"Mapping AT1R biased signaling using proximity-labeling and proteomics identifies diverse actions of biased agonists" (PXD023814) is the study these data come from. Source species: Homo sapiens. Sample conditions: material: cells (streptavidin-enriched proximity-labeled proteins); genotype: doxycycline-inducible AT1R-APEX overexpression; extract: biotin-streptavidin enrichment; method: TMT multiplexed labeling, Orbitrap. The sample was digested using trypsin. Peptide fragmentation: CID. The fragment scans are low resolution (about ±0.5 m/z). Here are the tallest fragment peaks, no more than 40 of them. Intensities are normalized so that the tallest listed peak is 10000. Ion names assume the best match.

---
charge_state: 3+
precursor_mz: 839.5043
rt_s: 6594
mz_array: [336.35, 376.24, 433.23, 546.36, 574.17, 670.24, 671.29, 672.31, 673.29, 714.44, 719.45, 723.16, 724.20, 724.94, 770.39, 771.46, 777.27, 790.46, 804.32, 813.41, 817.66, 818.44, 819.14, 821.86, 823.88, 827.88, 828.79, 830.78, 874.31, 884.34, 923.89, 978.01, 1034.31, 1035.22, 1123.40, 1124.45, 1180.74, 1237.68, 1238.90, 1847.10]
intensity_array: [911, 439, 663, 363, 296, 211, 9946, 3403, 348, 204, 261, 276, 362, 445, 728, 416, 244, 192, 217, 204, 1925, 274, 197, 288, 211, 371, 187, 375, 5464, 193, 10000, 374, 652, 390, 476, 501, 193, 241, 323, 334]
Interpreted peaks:
* 336.35 = y4 2+
* 376.24 = y1
* 574.17 = y3
* 671.29 = y4
* 672.31 = y4 isotope
* 724.20 = b10 2+
* 770.39 = y5
* 771.46 = y5 isotope
* 817.66 = b11 2+
* 874.31 = b12 2+
* 923.89 = b13 2+
* 1123.40 = b7
* 1237.68 = b8
Rank 1: [TMT6plex]-YYELLLVNPIWLVPPTK[TMT6plex] (prob. 90%)
Elemental formula: C119[13C]8H196N22[15N]2O28 | Calculated mass: 2515.4860 Da | Backbone bonds with an ion: 8 of 16 | From protein: Chloride channel CLIC-like protein 1 (CLCC1, Q96S66) | Location: 282-298 | Organism: Homo sapiens | Neutral mass: 2515.491 Da | Residues the ladder does not order: Y1-V7, P9-I10, P15-T16